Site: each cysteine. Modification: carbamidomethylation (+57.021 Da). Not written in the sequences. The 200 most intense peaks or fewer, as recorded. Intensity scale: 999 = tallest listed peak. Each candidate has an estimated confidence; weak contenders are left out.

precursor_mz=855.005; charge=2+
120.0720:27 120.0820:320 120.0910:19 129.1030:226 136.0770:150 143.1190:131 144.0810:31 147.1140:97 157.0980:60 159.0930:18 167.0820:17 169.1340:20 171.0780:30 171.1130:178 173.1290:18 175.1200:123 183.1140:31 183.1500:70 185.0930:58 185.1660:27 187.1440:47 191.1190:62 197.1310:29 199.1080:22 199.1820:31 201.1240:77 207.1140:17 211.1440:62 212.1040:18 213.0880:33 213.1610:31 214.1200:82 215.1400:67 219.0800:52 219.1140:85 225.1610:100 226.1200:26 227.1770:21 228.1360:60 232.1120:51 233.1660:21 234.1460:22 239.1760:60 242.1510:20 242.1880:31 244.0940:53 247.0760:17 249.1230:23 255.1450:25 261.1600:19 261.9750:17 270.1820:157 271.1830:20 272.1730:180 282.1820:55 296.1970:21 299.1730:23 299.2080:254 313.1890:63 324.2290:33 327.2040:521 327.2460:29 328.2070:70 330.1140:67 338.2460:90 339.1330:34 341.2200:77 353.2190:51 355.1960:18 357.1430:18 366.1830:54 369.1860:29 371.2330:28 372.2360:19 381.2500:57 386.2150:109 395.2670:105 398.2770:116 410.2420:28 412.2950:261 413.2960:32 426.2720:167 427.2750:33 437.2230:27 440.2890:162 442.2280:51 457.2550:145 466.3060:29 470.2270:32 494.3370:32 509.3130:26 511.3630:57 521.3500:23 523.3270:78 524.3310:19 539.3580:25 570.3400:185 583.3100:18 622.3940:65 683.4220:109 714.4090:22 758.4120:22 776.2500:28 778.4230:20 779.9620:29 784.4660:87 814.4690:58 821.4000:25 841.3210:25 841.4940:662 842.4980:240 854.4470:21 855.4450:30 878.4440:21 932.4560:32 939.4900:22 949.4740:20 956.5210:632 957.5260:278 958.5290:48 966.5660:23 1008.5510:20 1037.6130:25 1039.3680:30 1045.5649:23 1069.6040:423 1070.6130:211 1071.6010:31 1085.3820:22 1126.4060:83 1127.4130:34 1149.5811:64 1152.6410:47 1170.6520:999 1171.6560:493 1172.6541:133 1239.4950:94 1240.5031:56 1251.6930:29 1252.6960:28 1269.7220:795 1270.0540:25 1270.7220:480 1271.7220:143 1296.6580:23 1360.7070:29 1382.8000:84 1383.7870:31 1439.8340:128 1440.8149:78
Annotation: 129.1030 [internal GV-CO]; 143.1190 [a2]; 157.0980 [internal GV]; 171.1130 [b2]; 173.1290 [internal VT-CO]; 175.1200 [y1]; 183.1140 [internal VT-H2O]; 185.1660 [internal IV-CO]; 187.1440 [internal TL-CO]; 197.1310 [internal TL-H2O]; 199.1820 [internal IL-CO]; 201.1240 [internal VT]; 212.1040 [internal NP]; 213.1610 [internal IV]; 214.1200 [internal GVG]; 215.1400 [internal TL]; 227.1770 [internal IL]; 242.1880 [a3]; 255.1450 [y2-NH3]; 270.1820 [b3]; 271.1830 [b3 isotope]; 272.1730 [y2]; 299.1730 [internal LAN]; 299.2080 [a4]; 327.2040 [b4]; 328.2070 [b4 isotope]; 369.1860 [y3-NH3]; 371.2330 [internal GIVT]; 386.2150 [y3]; 412.2950 [a5]; 413.2960 [a5 isotope]; 440.2890 [b5]; 457.2550 [y4]; 511.3630 [a6]; 521.3500 [b6-H2O]; 539.3580 [b6]; 570.3400 [y5]; 622.3940 [b7-H2O]; 683.4220 [y6]; 784.4660 [y7]; 841.4940 [y8]; 842.4980 [y8 isotope]; 939.4900 [y9-NH3]; 956.5210 [y9]; 957.5260 [y9 isotope]; 958.5290 [y9 2nd isotope]; 1069.6040 [y10]; 1070.6130 [y10 isotope]; 1152.6410 [y11-H2O]; 1170.6520 [y11]; 1171.6560 [y11 isotope]; 1172.6541 [y11 2nd isotope]; 1269.7220 [y12]; 1270.7220 [y12 isotope]; 1271.7220 [y12 2nd isotope]; 1382.8000 [y13]; 1439.8340 [y14]
Sequences that fit:
#1 IGVGIVTLDGTILANPR, probability 0.99
Calculated monoisotopic mass: 1707.9883 Da; Matched intensity: 69%; Bonds covered: 15 of 16; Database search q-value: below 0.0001; Protein match: Glycoprotease 2 (GCP2, A0A7G2F056); Protein positions: 17-33; Species: Arabidopsis thaliana; Observed mass: 1707.995 Da; Order not fixed by the main ion series: I1-G2

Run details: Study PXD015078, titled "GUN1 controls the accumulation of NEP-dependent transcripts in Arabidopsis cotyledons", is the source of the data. The sample under study is from Arabidopsis thaliana. Soluble proteins from ground 6 DAS seedlings in HEPES buffer, short SDS-PAGE, in-gel trypsin digestion; nanoLC on a 40 cm C18 column, 60 min gradient, Q Exactive HF DDA (top 30). The sample: strain: Col-0; genotype: wild type; material: seedlings (cotyledons); treatment: none (no lincomycin); time: 6 days after sowing; extract: soluble protein fraction. Digest: trypsin.